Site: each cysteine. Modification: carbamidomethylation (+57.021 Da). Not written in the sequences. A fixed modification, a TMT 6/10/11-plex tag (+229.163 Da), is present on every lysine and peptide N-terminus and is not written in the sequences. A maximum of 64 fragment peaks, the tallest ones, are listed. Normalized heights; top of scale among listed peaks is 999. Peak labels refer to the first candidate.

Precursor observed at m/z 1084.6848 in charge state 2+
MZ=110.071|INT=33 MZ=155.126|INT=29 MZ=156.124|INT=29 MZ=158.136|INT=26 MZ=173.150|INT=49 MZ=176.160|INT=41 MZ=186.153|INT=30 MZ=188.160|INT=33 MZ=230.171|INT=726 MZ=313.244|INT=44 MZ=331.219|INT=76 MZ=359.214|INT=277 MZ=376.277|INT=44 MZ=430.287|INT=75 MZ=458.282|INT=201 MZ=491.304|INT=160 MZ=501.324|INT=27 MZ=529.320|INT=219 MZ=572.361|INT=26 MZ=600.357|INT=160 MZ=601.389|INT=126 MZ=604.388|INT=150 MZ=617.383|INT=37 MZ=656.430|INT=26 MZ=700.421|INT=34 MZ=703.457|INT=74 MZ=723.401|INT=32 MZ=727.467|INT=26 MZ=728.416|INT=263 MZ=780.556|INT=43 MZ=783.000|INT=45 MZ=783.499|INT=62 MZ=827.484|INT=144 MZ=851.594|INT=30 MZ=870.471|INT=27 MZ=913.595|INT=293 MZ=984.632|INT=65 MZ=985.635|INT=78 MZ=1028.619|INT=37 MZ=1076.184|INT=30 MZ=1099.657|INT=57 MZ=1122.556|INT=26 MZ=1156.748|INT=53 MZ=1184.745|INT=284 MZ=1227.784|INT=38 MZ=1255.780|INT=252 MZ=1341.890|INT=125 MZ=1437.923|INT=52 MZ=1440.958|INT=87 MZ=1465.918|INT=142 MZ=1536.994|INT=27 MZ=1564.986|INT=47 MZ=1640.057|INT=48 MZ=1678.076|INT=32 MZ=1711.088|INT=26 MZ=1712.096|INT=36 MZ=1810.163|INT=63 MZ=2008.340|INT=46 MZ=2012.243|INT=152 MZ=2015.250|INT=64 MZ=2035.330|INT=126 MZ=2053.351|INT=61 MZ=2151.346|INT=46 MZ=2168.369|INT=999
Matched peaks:
m/z 2168.369: parent
m/z 230.171: cleaved tag
m/z 913.595: y6
m/z 1184.745: b7
m/z 359.214: b1
m/z 728.416: b5
m/z 1255.780: b8
m/z 529.320: b3
m/z 458.282: b2
m/z 491.304: y2
m/z 600.357: b4
m/z 604.388: y3
m/z 827.484: b6
m/z 1465.918: b10
m/z 2035.330: b13
m/z 1341.890: y8
m/z 1440.958: y9
m/z 985.635: y7+i
m/z 331.219: a1
m/z 430.287: a2
m/z 703.457: y4
m/z 984.632: y7
m/z 1810.163: y13
m/z 783.499: b11²⁺+i
m/z 1156.748: a7
m/z 1437.923: a10
m/z 1640.057: y11
m/z 1564.986: b11
m/z 783.000: b11²⁺
m/z 780.556: PLVLK internal
m/z 1227.784: a8
m/z 1712.096: y12+i
m/z 700.421: a5
m/z 1678.076: b12
m/z 1536.994: a11
m/z 501.324: a3
m/z 572.361: a4
m/z 656.430: AQVK internal
m/z 1711.088: y12
Best match: EVAAQVKAPLVLKD, probability 0.99
Chemical formula: C91[13C]12H177N20[15N]3O26
Monoisotopic mass: 2167.3549 Da
Precursor mass error: +0.1 ppm
Bond coverage: 12 of 13
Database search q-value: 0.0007
Organism: Homo sapiens
Residues the ladder does not order: P9-L10

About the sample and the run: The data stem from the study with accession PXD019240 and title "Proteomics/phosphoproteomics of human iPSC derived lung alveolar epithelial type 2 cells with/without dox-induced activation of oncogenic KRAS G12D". The sample under study is from Homo sapiens. Experimental condition: strain: iPSC line with NKX2-1 GFP and SFTPC tdTomato reporters; material: iPSC-derived alveolar epithelial type 2 cells; genotype: doxycycline-inducible KRAS G12D in AAVS1; extract: whole proteome; tmt mix: doxycycline vs vehicle. The digest was prepared with trypsin. The measurements were made on Q Exactive HF-X. Multiply charged fragments may be listed at their singly charged m/z, since the data were charge-deconvoluted.